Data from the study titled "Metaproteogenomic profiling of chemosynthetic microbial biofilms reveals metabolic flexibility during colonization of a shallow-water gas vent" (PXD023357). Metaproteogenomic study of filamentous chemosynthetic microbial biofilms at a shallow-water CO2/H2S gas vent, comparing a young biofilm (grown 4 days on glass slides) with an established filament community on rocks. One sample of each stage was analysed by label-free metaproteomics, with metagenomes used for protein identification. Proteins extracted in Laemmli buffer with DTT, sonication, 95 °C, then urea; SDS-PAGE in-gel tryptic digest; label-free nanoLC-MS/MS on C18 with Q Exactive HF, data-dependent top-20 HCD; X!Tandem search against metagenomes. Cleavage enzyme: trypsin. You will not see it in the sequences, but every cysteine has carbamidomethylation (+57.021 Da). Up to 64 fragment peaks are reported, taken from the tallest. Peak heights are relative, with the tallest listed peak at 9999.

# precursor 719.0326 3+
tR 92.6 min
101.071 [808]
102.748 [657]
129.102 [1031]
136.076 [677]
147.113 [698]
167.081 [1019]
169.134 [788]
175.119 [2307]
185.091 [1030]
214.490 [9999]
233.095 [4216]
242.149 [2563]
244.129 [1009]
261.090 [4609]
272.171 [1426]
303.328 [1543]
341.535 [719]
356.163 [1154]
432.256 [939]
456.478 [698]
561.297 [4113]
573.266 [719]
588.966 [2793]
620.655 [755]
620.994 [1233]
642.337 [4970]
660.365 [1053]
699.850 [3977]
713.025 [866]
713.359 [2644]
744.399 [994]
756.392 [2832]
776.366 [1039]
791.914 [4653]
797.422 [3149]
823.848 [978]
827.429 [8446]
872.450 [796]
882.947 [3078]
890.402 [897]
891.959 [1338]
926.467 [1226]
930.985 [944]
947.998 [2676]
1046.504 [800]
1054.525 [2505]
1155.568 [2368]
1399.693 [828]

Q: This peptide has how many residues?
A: It has 19 residues.

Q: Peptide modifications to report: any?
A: No.

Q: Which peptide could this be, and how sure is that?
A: {"EMLQAAIDKTQEHVEGTVR": 0.99}

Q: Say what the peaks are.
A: imm. Q (101.071); y1 (175.119); a2 (233.095); int. LQ (242.149); int. DK (244.129); b2 (261.090); b3-H2O (356.163); y4 (432.256); y5 (561.297); b5 (573.266); y11^2+ (642.337); y6 (660.365); y12^2+ (699.850); parent-H2O^3+ (713.025); parent-NH3^3+ (713.359); y13^2+ (756.392); y14^2+ (791.914); y7 (797.422); y15^2+ (827.429); y16-NH3^2+ (882.947); y8 (926.467); y17^2+ (947.998); y9 (1054.525); y10 (1155.568)

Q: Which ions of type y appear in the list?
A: y1, y4, y5, y6, y7, y8, y9, y10, y11, y12, y13, y14, y15 and y17.

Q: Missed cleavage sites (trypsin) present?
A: 1 (after K9).

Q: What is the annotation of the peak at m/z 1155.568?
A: The ion y10 gives the peak at m/z 1155.568; it corresponds to the last 10 residues (TQEHVEGTVR), charge 1+.

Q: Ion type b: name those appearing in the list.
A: b2 and b5.